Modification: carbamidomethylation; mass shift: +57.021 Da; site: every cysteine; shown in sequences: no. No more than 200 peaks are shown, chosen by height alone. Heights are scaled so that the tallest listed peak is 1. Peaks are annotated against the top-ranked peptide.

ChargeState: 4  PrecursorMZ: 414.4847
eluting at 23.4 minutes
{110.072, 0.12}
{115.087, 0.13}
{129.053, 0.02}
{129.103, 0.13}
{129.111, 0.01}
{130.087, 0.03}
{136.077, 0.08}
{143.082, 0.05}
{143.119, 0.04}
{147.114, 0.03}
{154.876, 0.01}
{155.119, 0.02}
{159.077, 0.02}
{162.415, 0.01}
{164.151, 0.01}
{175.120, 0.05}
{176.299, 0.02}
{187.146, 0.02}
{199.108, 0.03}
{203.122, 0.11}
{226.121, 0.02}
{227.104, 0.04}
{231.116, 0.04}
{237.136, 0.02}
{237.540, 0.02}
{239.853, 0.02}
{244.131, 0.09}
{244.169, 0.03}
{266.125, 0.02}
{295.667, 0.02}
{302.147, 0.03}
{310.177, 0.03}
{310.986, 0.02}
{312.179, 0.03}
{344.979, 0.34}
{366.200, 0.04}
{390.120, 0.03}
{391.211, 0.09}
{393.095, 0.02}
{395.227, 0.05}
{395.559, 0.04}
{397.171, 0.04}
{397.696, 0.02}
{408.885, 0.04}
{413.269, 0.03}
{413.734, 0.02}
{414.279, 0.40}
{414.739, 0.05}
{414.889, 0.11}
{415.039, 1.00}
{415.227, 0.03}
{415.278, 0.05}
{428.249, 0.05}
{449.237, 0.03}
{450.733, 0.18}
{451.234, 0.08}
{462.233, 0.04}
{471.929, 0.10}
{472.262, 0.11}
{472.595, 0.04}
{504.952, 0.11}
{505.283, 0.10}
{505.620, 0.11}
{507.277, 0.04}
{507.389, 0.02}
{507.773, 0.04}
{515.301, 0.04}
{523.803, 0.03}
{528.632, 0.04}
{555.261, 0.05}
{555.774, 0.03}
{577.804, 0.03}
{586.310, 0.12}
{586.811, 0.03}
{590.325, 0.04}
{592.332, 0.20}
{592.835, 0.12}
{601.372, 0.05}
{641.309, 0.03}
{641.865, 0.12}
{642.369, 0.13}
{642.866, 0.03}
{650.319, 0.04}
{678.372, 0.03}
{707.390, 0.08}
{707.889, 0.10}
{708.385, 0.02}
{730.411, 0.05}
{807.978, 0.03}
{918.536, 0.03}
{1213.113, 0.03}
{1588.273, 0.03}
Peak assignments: 175.120 (y1+ +R) | 462.233 (y4+ +EAS) | 590.325 (y5+ +K) | 295.667 (y5++) | 918.536 (y8+ +LSK) | 523.803 (y9++ +Q) | 592.332 (y10++ +H) | 395.227 (y10+++) | 641.865 (y11++ +V) | 428.249 (y11+++) | 707.390 (y12++ +M) | 471.929 (y12+++) | 504.952 (y13+++ +V) | 528.632 (y14+++ +A) | 143.082 (b2+ +AA) | 472.262 (b5+ +VMV) | 115.087 (a2+) | 110.072 (immonium H) | 395.559 (y10+++ isotope) | 505.283 (y13+++ isotope) | 505.620 (y13+++ 2nd isotope) | 592.835 (y10++ isotope) | 642.369 (y11++ isotope) | 642.866 (y11++ 2nd isotope) | 707.889 (y12++ isotope) | 708.385 (y12++ 2nd isotope)
Putative IDs: {"AAVMVHQLSKKEASR": "99%"}
Mods: none
Elemental formula: C70H123N23O21S
Source protein: Catenin beta-1 (CTNNB1, P35222)
Protein positions: 171-185
Precursor neutral mass: 1653.910 Da
Stretches of unproven order: L8-K10, E12-S14

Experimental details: Source organism: Homo sapiens. Digestion protease: trypsin. The method of fragmentation was HCD.